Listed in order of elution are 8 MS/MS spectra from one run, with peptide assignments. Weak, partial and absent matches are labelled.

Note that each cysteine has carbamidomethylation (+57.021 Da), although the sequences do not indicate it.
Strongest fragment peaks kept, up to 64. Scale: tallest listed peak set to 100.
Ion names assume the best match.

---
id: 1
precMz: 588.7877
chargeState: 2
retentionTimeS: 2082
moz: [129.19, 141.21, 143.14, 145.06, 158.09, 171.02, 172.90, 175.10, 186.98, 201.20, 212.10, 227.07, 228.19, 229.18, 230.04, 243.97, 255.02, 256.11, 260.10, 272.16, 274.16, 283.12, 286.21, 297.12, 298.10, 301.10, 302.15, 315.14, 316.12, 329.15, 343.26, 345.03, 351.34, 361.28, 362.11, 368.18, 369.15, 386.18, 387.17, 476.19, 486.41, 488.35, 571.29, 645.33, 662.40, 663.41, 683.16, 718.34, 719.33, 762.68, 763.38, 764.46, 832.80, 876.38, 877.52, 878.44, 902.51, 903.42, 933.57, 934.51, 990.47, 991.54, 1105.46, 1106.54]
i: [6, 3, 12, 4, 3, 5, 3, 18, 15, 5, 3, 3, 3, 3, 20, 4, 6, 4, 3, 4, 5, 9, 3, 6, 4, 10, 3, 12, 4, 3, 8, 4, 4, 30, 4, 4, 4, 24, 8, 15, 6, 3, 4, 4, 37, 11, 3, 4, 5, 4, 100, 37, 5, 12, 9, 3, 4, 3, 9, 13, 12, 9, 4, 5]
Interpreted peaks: 175.10 = y1 +R | 274.16 = y2 +V | 361.28 = y3 +S | 476.19 = y4 +N[Deamidated] | 662.40 = y5 +W | 763.38 = y6 +T | 876.38 = y7 +I | 933.57 = y8 +G | 990.47 = y9 +G | 1105.46 = y10 +N[Deamidated] | 186.98 = b2 +AN[Deamidated] | 243.97 = b3 +G | 301.10 = b4 +G | 158.09 = y1-17 | 343.26 = y3-18 | 645.33 = y5-17 | 227.07 = b3-17 | 283.12 = b4-18 | 386.18 = a5 | 362.11 = y3 isotope | 663.41 = y5 isotope | 764.46 = y6 isotope | 991.54 = y9 isotope
Proposed peptide: AN[Deamidated]GGITWN[Deamidated]SVR, almost certain, 99%
Bonds covered: 10 of 10; Precursor neutral mass: 1175.561 Da

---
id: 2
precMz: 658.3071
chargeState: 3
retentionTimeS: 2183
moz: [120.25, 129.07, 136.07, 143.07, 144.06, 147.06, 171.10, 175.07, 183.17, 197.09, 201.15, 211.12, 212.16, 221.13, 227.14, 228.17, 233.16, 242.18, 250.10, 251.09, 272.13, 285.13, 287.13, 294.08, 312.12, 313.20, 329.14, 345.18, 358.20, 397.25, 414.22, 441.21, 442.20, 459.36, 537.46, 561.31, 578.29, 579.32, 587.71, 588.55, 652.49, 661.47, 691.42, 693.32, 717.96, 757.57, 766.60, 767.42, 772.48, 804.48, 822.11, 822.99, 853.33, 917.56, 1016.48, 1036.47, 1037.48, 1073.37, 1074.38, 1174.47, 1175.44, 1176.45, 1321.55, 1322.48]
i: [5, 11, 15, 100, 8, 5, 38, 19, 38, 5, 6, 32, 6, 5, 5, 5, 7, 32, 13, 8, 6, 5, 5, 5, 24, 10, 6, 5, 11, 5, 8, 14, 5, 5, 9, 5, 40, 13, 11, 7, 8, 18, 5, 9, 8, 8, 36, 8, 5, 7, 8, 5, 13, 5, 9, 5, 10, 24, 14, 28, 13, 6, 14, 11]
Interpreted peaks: 175.07 = y1 +R | 312.12 = y2 +H | 441.21 = y3 +E | 221.13 = y3^2 | 578.29 = y4 +H | 693.32 = y5 +N[Deamidated] | 853.33 = y6 +C | 1016.48 = y7 +Y | 1073.37 = y8 +G | 537.46 = y8^2 | 1174.47 = y9 +T | 587.71 = y9^2 | 1321.55 = y10 +F | 661.47 = y10^2 | 717.96 = y11^2 +L | 766.60 = y12^2 +P | 171.10 = b2 +GI | 242.18 = b3 +A | 294.08 = y2-18 | 143.07 = a2 | 414.22 = a5 | 136.07 = imm. Y | 579.32 = y4 isotope | 1074.38 = y8 isotope | 1175.44 = y9 isotope | 1322.48 = y10 isotope
Proposed peptide: GIAAEPLFTGYCN[Deamidated]HEHR, almost certain, 98%
Bonds covered: 14 of 16; Source protein: Beta-hexosaminidase subunit beta (HEXB, Q29548); Protein's organism: Sus scrofa; Precursor neutral mass: 1971.899 Da

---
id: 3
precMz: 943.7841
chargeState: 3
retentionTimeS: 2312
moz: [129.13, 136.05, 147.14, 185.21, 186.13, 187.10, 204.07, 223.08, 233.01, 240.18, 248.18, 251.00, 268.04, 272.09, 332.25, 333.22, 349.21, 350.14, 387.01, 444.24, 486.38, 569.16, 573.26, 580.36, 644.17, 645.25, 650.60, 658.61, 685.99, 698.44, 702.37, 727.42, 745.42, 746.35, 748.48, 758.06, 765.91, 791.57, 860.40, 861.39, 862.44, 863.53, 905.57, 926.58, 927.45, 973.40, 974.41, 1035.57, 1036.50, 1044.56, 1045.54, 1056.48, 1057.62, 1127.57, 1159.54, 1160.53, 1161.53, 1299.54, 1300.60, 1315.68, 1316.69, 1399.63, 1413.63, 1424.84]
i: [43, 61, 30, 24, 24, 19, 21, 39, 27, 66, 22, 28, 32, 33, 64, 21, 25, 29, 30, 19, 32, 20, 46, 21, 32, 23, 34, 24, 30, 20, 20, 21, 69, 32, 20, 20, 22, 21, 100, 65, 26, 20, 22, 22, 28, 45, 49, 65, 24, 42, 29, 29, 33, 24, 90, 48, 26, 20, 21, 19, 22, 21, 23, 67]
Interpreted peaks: 147.14 = y1 +K | 248.18 = y2 +T | 349.21 = y3 +T | 486.38 = y4 +H | 573.26 = y5 +S | 644.17 = y6 +A | 745.42 = y7 +T | 860.40 = y8 +D | 973.40 = y9 +L | 1044.56 = y10 +A | 1159.54 = y11 +D | 580.36 = y11^2 | 1315.68 = y13 +GV | 251.00 = b2 +YS | 350.14 = b3 +V | 927.45 = b8 | 1056.48 = b9 +E | 1127.57 = b10 +A | 1299.54 = b12 +N[Deamidated]G | 650.60 = b12^2 | 129.13 = y1-18 | 727.42 = y7-18 | 1413.63 = y14-17 | 233.01 = b2-18 | 702.37 = b6-17 | 748.48 = b14-18^2 | 223.08 = a2 | 658.61 = y13^2 or y20^3 | 136.05 = imm. Y | 746.35 = y7 isotope | 861.39 = y8 isotope | 1045.54 = y10 isotope | 1160.53 = y11 isotope
Proposed peptide: YSVLQQHAEAN[Deamidated]GVDGVDALDTASHTTK picked at isotope +1, highly likely, 85%
Bonds covered: 18 of 26; Precursor neutral mass: 2828.330 Da (M+1 peak)

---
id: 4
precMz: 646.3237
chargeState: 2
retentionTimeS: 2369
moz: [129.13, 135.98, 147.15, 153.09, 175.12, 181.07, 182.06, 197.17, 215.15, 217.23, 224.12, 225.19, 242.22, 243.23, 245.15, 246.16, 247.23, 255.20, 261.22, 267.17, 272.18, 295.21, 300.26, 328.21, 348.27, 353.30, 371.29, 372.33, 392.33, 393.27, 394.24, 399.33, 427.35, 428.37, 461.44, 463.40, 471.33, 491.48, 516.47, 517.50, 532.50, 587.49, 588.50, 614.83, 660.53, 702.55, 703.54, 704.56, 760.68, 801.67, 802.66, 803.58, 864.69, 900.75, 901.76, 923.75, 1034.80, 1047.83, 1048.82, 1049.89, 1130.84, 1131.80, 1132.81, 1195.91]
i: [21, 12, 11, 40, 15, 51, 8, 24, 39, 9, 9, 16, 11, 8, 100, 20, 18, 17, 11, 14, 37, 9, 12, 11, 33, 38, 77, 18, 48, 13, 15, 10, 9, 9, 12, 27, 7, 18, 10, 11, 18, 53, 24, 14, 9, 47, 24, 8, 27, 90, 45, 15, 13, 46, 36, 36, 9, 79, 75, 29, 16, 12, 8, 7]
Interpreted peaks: 175.12 = y1 +R | 272.18 = y2 +P | 371.29 = y3 +V | 587.49 = y5 +TN[Deamidated] | 702.55 = y6 +N[Deamidated] | 801.67 = y7 +V | 900.75 = y8 +V | 1047.83 = y9 +F | 245.15 = b2 +PM[Oxidation] | 392.33 = b3 +F | 491.48 = b4 +V | 353.30 = y3-18 | 217.23 = a2 | 463.40 = a4 | 372.33 = y3 isotope | 393.27 = b3 isotope | 588.50 = y5 isotope | 703.54 = y6 isotope | 802.66 = y7 isotope
Proposed peptide: PM[Oxidation]FVVN[Deamidated]TN[Deamidated]VPR, almost certain, 98%
Bonds covered: 8 of 10; Precursor neutral mass: 1290.633 Da

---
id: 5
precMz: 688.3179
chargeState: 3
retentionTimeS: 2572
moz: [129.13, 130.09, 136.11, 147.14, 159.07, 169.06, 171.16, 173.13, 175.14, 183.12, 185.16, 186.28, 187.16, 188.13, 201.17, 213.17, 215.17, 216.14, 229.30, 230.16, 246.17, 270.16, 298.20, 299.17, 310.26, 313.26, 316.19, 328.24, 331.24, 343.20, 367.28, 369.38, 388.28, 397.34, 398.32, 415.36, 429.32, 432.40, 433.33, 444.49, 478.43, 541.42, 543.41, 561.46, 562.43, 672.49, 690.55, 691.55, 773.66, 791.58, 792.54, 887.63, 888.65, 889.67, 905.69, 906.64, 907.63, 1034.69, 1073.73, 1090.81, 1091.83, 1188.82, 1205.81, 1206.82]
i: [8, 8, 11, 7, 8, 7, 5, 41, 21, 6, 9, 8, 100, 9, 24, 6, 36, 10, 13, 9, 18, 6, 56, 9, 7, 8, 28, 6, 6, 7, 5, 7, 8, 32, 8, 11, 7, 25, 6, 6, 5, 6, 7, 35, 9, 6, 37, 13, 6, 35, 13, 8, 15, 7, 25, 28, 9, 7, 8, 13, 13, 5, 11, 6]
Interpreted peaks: 175.14 = y1 +R | 246.17 = y2 +A | 432.40 = y3 +W | 561.46 = y4 +E | 690.55 = y5 +E | 791.58 = y6 +T | 905.69 = y7 +N | 1090.81 = y9 +GQ | 1205.81 = y10 +N[Deamidated] | 215.17 = b2 +DV | 316.19 = b3 +T | 415.36 = b4 +V | 229.30 = y2-17 | 543.41 = y4-18 | 672.49 = y5-18 | 773.66 = y6-18 | 887.63 = y7-18 | 888.65 = y7-17 | 298.20 = b3-18 | 397.34 = b4-18 | 478.43 = b9-18^2 | 187.16 = a2 | 398.32 = b4-18 isotope | 433.33 = y3 isotope | 562.43 = y4 isotope | 691.55 = y5 isotope | 792.54 = y6 isotope | 889.67 = y7-17 isotope | 1206.82 = y10 isotope
Proposed peptide: DVTVLDNTN[Deamidated]GQNTEEWAR, more likely than not, 75% / DVTVLDNTNGQN[Deamidated]TEEWAR, less likely, 10% / DVTVLDN[Deamidated]TNGQNTEEWAR, less likely, 5%
Same sequence; the site is what is uncertain.
Precursor neutral mass: 2061.932 Da

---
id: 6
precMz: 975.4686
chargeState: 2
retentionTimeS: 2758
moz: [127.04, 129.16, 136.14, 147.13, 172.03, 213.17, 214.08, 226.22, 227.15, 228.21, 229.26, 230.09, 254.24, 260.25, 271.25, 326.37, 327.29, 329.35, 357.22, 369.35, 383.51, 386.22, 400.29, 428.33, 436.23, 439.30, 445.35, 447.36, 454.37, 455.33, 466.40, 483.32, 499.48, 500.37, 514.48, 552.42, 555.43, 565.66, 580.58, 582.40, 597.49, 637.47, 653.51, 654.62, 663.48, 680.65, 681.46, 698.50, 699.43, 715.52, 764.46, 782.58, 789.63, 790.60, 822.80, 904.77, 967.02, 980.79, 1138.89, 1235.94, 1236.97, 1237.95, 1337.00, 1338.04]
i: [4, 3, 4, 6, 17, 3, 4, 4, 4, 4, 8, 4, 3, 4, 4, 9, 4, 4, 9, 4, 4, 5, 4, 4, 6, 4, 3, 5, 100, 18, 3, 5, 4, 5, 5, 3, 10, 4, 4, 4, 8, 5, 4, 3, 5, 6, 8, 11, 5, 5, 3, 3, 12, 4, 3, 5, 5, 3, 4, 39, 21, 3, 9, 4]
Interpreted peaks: 147.13 = y1 +K | 260.25 = y2 +I | 357.22 = y3 +P | 454.37 = y4 +P | 555.43 = y5 +T | 789.63 = y7 +SF | 1235.94 = y11 | 1337.00 = y12 +T | 172.03 = b2 +GN | 271.25 = b3 +V | 386.22 = b4 +D | 500.37 = b5 +N | 715.52 = b7 +NT | 129.16 = y1-18 | 254.24 = b3-17 | 369.35 = b4-17 | 483.32 = b5-17 | 597.49 = b6-17 | 698.50 = b7-17 | 136.14 = imm. Y | 455.33 = y4 isotope | 699.43 = b7-17 isotope | 790.60 = y7 isotope | 1236.97 = y11 isotope | 1338.04 = y12 isotope
Proposed peptide: GNVDNNTPYAN[Deamidated]SFTPPIK, highly likely, 95%
Bonds covered: 12 of 17; Precursor neutral mass: 1948.923 Da

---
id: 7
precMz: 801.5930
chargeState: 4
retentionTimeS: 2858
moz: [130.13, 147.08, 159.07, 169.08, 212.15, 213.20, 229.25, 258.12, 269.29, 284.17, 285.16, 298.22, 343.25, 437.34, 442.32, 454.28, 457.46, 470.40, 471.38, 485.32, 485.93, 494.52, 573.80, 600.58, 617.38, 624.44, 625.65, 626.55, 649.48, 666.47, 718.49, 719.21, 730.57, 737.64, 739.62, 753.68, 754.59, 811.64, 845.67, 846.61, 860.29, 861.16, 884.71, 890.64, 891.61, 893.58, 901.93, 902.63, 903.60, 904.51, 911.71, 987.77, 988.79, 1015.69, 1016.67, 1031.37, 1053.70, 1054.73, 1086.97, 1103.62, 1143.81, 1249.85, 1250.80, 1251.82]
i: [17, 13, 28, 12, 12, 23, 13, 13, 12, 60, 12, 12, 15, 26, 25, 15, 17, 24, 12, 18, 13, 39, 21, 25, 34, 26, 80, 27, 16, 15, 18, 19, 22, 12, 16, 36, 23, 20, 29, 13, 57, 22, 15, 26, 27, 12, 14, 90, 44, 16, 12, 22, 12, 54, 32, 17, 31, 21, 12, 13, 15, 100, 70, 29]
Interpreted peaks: 624.44 = y5 | 753.68 = y6 +E | 890.64 = y7 +H | 1053.70 = y8 +Y | 1249.85 = y10 +PV | 625.65 = y10^2 | 811.64 = y13^2 +DAW | 860.29 = y14^2 +P | 1031.37 = y18^2 | 617.38 = b5 | 730.57 = b6 +L | 845.67 = b7 +N[Deamidated] | 902.63 = b8 +G | 1015.69 = b9 +I | 1143.81 = b10 +Q | 754.59 = y6 isotope | 846.61 = b7 isotope | 903.60 = b8 isotope | 1016.67 = b9 isotope | 1054.73 = y8 isotope | 1250.80 = y10 isotope
Proposed peptide: GFCHDLN[Deamidated]GIQGGNNPDAWPVYHEGCMEK, highly likely, 90%
Bonds covered: 13 of 27; Precursor neutral mass: 3202.343 Da

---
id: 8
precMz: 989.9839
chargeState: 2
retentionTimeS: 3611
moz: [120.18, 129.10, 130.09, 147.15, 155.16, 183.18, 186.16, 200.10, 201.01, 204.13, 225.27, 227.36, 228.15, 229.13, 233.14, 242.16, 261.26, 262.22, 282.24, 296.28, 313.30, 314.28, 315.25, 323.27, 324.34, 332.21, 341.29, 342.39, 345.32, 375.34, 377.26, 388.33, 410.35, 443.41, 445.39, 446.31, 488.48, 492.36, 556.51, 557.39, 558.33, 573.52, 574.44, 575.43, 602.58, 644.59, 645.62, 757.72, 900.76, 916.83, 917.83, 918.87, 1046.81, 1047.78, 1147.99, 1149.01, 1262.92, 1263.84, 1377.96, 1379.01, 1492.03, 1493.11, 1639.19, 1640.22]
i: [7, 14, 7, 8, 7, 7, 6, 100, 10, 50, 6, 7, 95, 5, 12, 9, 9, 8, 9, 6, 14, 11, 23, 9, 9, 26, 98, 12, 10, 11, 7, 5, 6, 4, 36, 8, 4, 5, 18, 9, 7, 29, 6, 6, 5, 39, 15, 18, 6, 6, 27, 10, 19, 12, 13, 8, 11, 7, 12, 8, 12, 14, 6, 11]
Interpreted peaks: 147.15 = y1 +K | 204.13 = y2 +G | 332.21 = y3 +Q | 445.39 = y4 +L | 573.52 = y5 +Q | 644.59 = y6 +A | 757.72 = y7 +L | 917.83 = y8 +C | 1046.81 = y9 +E | 1147.99 = y10 +T | 1262.92 = y11 +N[Deamidated] | 1377.96 = y12 +D | 1492.03 = y13 +N | 1639.19 = y14 +F | 228.15 = b2 +NL | 341.29 = b3 +L | 488.48 = b4 +F | 602.58 = b5 +N | 315.25 = y3-17 | 556.51 = y5-17 | 900.76 = y8-17 | 323.27 = b3-18 | 200.10 = a2 | 313.30 = a3 | 120.18 = imm. F | 446.31 = y4 isotope | 557.39 = y5-17 isotope | 645.62 = y6 isotope | 918.87 = y8 isotope | 1047.78 = y9 isotope | 1149.01 = y10 isotope | 1263.84 = y11 isotope | 1379.01 = y12 isotope | 1493.11 = y13 isotope
Proposed peptide: NLLFNDN[Deamidated]TECLAQLQGK, highly likely, 90% / NLLFN[Deamidated]DNTECLAQLQGK, less likely, 5%
Same sequence; the site is what is uncertain.
Bonds covered: 15 of 16; Precursor neutral mass: 1977.953 Da

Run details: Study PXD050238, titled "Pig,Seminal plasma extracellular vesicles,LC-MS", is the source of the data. Taxonomy: Sus scrofa domesticus. Experimental condition: strain: Yorkshire; material: seminal plasma extracellular vesicles; extract: ultracentrifugation-isolated vesicles, urea lysis, FASP trypsin digest. Digestion protease: trypsin. Fragmentation by HCD; spectra measured on Orbitrap Fusion. MS2 resolution: low (0.5 m/z tolerance).